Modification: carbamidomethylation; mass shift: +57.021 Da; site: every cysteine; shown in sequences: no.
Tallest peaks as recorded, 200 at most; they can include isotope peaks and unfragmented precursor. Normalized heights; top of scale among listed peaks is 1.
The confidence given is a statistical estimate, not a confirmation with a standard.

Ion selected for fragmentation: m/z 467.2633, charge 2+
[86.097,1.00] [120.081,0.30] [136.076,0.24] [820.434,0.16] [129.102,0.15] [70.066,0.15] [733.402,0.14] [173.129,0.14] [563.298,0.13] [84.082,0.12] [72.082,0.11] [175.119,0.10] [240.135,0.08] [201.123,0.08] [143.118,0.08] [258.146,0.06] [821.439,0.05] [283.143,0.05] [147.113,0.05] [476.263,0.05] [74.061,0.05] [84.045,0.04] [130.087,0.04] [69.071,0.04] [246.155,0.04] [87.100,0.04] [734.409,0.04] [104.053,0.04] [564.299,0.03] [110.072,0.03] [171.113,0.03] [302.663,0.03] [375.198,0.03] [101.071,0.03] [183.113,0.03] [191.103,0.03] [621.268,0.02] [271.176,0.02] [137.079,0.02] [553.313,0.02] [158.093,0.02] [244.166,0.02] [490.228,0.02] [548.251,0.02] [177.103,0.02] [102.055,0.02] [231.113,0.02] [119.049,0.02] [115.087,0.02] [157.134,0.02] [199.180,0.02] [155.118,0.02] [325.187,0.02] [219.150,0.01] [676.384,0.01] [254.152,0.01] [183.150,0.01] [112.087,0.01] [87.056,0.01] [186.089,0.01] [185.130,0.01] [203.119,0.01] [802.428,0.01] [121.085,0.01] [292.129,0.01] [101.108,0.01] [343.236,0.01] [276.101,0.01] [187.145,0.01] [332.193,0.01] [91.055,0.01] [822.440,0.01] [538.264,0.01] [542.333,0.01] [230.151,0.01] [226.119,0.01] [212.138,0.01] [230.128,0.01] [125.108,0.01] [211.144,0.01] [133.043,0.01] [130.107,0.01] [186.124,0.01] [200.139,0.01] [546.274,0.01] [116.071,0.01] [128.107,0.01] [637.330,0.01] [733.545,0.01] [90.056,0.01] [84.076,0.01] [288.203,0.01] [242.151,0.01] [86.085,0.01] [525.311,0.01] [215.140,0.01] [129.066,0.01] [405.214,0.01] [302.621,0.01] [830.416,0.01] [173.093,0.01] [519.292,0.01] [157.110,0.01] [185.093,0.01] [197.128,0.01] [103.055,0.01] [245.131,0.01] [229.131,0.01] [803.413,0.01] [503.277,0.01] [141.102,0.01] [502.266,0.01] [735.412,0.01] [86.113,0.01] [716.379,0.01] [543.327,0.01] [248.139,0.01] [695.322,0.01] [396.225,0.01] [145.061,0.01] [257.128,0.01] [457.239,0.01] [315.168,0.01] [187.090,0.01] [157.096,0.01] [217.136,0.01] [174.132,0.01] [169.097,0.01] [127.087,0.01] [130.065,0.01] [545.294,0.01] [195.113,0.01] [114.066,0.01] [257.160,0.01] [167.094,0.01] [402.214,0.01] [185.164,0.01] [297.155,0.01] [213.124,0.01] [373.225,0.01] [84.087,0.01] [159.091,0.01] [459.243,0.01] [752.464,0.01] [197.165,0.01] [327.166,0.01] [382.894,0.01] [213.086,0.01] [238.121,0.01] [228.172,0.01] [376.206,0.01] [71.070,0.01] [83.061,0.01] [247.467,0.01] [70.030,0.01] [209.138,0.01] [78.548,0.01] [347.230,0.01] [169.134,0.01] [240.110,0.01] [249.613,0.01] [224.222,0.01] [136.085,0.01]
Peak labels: 175.119 is y1 +R, 288.203 is y2 +L, 476.263 is y4 +GM, 563.298 is y5 +S, 676.384 is y6 +L, 733.402 is y7 +G, 820.434 is y8 +S, 201.123 is b2 +IS, 258.146 is b3 +G, 157.110 is y1-18, 158.093 is y1-17, 271.176 is y2-17, 402.214 is y3-17, 459.243 is y4-17, 546.274 is y5-17, 716.379 is y7-17, 802.428 is y8-18, 803.413 is y8-17, 183.113 is b2-18, 240.135 is b3-18, 173.129 is a2, 230.151 is a3, 143.118 is GL-28 internal, 145.061 is SG internal, 171.113 is GL internal, 217.136 is ML-28 internal, 245.131 is ML internal, 276.101 is SGM internal, 315.168 is GLSG internal, 86.097 is imm(L/I), 104.053 is imm(M), 112.087 is imm(R-17), 87.100 is imm(L/I) M+1, 174.132 is a2 M+1, 564.299 is y5 M+1, 734.409 is y7 M+1, 735.412 is y7 M+2, 821.439 is y8 M+1, 822.440 is y8 M+2
Peptide candidates:
- ISGLSGMLR [very strong, 99%]
Modified residues: none
Chemical formula: C39H72N12O12S
Cleavages seen: 7 of 8
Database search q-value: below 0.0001
Protein: 26S proteasome non ATPase regulatory subunit 7 (EmuJ_000687300, A0A068Y4B6)
Protein positions: 210-218
Taxon: Echinococcus multilocularis
Precursor neutral mass: 932.512 Da
Stretches of unproven order: G6-M7
Probable second peptide in the scan: KVYQLFMDEAR/3 at m/z 467.24, with 228.172 is b2, 246.155 is y2, 375.198 is y3, 490.228 is y4, 519.292 is b4, 621.268 is y5

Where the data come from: Sampled organism(s): Echinococcus multilocularis. Conditions of this sample: material: metacestode vesicle tissue; method: nanoLC C18, Q Exactive, data-dependent label-free. Protease: trypsin. The method of fragmentation was HCD.